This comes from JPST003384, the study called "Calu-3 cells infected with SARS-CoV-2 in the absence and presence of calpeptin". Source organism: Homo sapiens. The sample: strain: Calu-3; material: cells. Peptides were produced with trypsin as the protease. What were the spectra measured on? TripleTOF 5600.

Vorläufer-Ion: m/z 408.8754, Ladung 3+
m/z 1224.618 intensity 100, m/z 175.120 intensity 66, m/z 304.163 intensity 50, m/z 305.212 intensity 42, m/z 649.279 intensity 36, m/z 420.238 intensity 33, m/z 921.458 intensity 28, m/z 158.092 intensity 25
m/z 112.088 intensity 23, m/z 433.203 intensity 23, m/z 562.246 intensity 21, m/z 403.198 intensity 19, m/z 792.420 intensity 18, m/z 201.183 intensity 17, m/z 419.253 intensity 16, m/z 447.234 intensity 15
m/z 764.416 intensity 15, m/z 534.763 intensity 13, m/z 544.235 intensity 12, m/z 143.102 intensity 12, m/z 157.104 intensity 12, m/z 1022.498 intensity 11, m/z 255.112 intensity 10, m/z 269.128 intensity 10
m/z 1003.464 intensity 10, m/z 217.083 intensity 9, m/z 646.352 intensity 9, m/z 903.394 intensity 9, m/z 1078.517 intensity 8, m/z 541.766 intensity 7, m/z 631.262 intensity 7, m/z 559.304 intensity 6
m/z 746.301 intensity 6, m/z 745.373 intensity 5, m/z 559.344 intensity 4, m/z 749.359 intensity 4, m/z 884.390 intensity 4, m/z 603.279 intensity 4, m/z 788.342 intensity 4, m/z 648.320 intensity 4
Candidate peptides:
* (itraq8)-DRSEEER | 0.99
PTMs: an iTRAQ 8-plex tag on the N-terminus | Formula: C41[13C]7H81N16[15N]O20 | Calculated monoisotopic mass: 1223.6049 Da | Precursor error: -0.4 ppm | Bonds covered: 6 of 6 | Protein match: Moesin (MSN, P26038) | Position in protein: 502-508 | Neutral mass: 1223.604 Da | Residues the ladder does not order: none
Fragment ions:
m/z 1224.618 intensity 100 ann precursor, m/z 175.120 intensity 66 ann y1, m/z 304.163 intensity 50 ann y2, m/z 305.212 intensity 42 ann cleaved tag, m/z 649.279 intensity 36 ann y5, m/z 420.238 intensity 33 ann b1, m/z 921.458 intensity 28 ann b5, m/z 158.092 intensity 25 ann y1-NH3
m/z 112.088 intensity 23 ann immonium R-NH3, m/z 433.203 intensity 23 ann y3, m/z 562.246 intensity 21 ann y4, m/z 403.198 intensity 19 ann y6 2+, m/z 792.420 intensity 18 ann b4, m/z 201.183 intensity 17 ann ?, m/z 419.253 intensity 16 ann ?, m/z 447.234 intensity 15 ann ?
m/z 764.416 intensity 15 ann a4, m/z 534.763 intensity 13 ann ?, m/z 544.235 intensity 12 ann y4-H2O, m/z 143.102 intensity 12 ann ?, m/z 157.104 intensity 12 ann ?, m/z 1022.498 intensity 11 ann ?, m/z 255.112 intensity 10 ann ?, m/z 269.128 intensity 10 ann ?
m/z 1003.464 intensity 10 ann ?, m/z 217.083 intensity 9 ann internal-SE, m/z 646.352 intensity 9 ann b3-NH3, m/z 903.394 intensity 9 ann ?, m/z 1078.517 intensity 8 ann ?, m/z 541.766 intensity 7 ann ?, m/z 631.262 intensity 7 ann y5-H2O, m/z 559.304 intensity 6 ann b2-NH3
m/z 746.301 intensity 6 ann ?, m/z 745.373 intensity 5 ann ?, m/z 559.344 intensity 4 ann ?, m/z 749.359 intensity 4 ann ?, m/z 884.390 intensity 4 ann ?, m/z 603.279 intensity 4 ann ?, m/z 788.342 intensity 4 ann y6-NH3, m/z 648.320 intensity 4 ann ?